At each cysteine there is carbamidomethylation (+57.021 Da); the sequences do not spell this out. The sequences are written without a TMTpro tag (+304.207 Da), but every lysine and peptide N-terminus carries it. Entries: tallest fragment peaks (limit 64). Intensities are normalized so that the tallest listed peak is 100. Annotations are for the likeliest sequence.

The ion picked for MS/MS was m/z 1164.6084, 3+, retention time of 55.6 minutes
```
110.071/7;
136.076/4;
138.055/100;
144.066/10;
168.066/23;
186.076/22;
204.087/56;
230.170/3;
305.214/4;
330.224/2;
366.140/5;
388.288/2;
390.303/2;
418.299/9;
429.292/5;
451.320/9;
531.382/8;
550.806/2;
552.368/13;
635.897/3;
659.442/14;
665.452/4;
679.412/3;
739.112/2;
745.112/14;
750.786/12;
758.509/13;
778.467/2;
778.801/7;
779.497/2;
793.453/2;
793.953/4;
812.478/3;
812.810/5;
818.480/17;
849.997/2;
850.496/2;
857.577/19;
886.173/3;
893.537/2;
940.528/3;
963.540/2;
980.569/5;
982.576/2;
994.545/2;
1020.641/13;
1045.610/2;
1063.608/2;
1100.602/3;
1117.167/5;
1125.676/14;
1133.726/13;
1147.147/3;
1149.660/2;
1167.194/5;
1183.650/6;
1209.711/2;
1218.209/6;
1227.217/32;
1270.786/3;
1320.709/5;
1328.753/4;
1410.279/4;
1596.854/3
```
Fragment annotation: 451.320 -> y1; 552.368 -> y2; 665.452 -> y3; 779.497 -> y4; 893.537 -> y5; 980.569 -> y6; 418.299 -> b1; 531.382 -> b2; 659.442 -> b3; 758.509 -> b4; 857.577 -> b5; 1020.641 -> b6; 1133.726 -> b7; 1270.786 -> b8; 635.897 -> b8^2+; 679.412 -> b9^2+; 793.453 -> b11^2+; 849.997 -> b12^2+; 963.540 -> y6-17; 1100.602 -> y7-17; 550.806 -> y7-17^2+; 390.303 -> a1; 138.055 -> oxonium HexNAc fragment; 144.066 -> oxonium HexNAc fragment; 168.066 -> oxonium HexNAc-2H2O; 186.076 -> oxonium HexNAc-H2O; 204.087 -> oxonium HexNAc; 366.140 -> oxonium HexHexNAc; 750.786 -> Y0^3+; 818.480 -> Y1^3+; 886.173 -> Y2^3+; 1125.676 -> Y0^2+; 1227.217 -> Y1^2+; 1328.753 -> Y2^2+; 110.071 -> imm H; 136.076 -> imm Y; 305.214 -> cleaved tag; 793.953 -> b11^2+ iso1; 850.496 -> b12^2+ iso1
Proposed sequence: LLQVVYLHSNNITK carrying about 1241 Da of N-glycan of unsettled composition (confidence 90%)

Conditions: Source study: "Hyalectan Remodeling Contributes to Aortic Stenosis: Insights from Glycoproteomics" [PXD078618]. The sample under study is from Homo sapiens. Conditions of this sample: material: aortic valve leaflet; extract: guanidine HCl extract, glycopeptide enriched (HILIC-Z); multiplexed groups: control valve, noncalcified and calcified regions of diseased valve, pooled reference. Cleaved with trypsin. The fragmentation method was HCD, and the measurements were made on Orbitrap Ascend.